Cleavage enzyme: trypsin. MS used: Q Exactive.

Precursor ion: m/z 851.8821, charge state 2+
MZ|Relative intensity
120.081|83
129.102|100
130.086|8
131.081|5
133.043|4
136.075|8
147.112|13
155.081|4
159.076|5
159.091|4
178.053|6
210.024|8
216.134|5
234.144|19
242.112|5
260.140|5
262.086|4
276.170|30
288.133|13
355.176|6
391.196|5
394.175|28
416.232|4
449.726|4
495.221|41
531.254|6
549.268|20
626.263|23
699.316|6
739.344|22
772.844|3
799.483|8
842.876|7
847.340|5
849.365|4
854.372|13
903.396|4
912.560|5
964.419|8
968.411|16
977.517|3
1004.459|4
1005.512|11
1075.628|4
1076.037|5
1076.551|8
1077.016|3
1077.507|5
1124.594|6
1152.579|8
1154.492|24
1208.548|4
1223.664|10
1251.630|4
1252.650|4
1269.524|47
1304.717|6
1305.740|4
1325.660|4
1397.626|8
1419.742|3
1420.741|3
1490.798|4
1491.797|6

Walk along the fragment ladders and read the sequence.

Precursor: m/z 851.8821; charge: 2+; neutral mass: 1701.750 Da.

We read the y series from the C-terminus, starting from water plus a proton (19.018):
y1 147.112: +128.094 = K
y2 234.144: +87.032 = S
y3 394.175: +160.031 = C(+57.02)
y4 495.221: +101.046 = T
y5 626.263: +131.042 = M
y6 739.344: +113.081 = L/I
y7 854.372: +115.028 = D
y8 968.411: +114.039 = N
y9 1154.492: +186.081 = W
y10 1269.524: +115.032 = D
y11 1397.626: +128.102 = K
From: last y ion; to: whole peptide (MH+); difference: 305.13 = a gap of unknown composition

Reading from the N-terminal end, the b series starts at a proton (1.007):
b2 159.076: +158.069 = perhaps A + S, or G + T (order unknown)
b ion 549.268: +390.192 = a gap of unknown composition
b ion 964.419: +415.151 = a gap of unknown composition
b ion 1077.507: +113.088 = L/I
b ion 1208.548: +131.041 = M

The complement of y 1397.626 lies 147.06 from b 159.076: F

Putting the steps together: {158.069}FKDWNDLMTC[Carbamidomethyl]SK. This is not a full sequence. Leu and Ile weigh the same, so both are written L.

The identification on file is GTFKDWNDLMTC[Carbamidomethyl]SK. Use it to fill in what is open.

158.069 = GT (calculated 158.069)
Whole peptide: calculated 1701.749 Da, measured 1701.750.

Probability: 99%
Ions assigned:
- y1, 147.112
- y2, 234.144
- y3, 394.175
- y4, 495.221
- y5, 626.263
- y6, 739.344
- y7, 854.372
- y8, 968.411
- y9, 1154.492
- y10, 1269.524
- y11, 1397.626
- y11++, 699.316
- y12++, 772.844
- b2, 159.076
- b5, 549.268
- b8, 964.419
- b9, 1077.507
- b10, 1208.548
- y1-H2O, 129.102
- y1-NH3, 130.086
- y2-H2O, 216.134
- b3-H2O, 288.133
- b4-H2O, 416.232
- b5-H2O, 531.254
- a2, 131.081
- parent-H2O++, 842.876
- internal TC[Carbamidomethyl], 262.086
- internal FK, 276.170
- internal FKD, 391.196
- immonium F, 120.081
- immonium C(cam), 133.043
- immonium W, 159.091